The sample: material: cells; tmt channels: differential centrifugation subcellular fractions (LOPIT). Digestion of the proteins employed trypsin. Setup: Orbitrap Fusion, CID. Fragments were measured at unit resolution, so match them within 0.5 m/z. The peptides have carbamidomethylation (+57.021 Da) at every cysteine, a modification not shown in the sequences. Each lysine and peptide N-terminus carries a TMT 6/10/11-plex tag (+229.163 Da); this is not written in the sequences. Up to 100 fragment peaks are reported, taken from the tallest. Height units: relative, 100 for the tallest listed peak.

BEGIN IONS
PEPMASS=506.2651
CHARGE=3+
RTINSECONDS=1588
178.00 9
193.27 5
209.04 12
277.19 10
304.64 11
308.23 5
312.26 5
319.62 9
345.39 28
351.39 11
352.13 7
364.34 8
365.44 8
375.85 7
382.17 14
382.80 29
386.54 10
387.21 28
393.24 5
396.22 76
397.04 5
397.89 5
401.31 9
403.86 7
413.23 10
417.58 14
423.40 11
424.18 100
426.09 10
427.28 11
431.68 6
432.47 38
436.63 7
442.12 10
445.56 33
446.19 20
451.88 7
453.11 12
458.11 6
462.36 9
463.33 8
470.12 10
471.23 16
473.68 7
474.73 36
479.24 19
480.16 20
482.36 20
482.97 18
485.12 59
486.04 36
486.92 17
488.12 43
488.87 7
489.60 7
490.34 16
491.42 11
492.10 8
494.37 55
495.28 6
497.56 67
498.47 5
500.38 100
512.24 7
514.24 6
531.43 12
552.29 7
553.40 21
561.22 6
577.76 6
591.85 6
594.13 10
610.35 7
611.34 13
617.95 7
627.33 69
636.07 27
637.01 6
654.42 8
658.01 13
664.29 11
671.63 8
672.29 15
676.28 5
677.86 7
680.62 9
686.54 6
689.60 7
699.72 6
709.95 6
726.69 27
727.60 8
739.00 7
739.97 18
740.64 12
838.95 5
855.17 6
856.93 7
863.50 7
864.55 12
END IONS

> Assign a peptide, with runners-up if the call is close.
DHATHVDVTHR (almost certain)

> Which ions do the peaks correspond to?
312.26: y2
413.23: y3
512.24: y4
627.33: y5
863.50: y7
432.47: y7^2
482.97: y8^2
345.39: b1
482.36: b2
553.40: b3
277.19: b3^2
654.42: b4
396.22: b5^2
445.56: b6^2
494.37: b7-18^2 or y4-18
500.38: p-18^3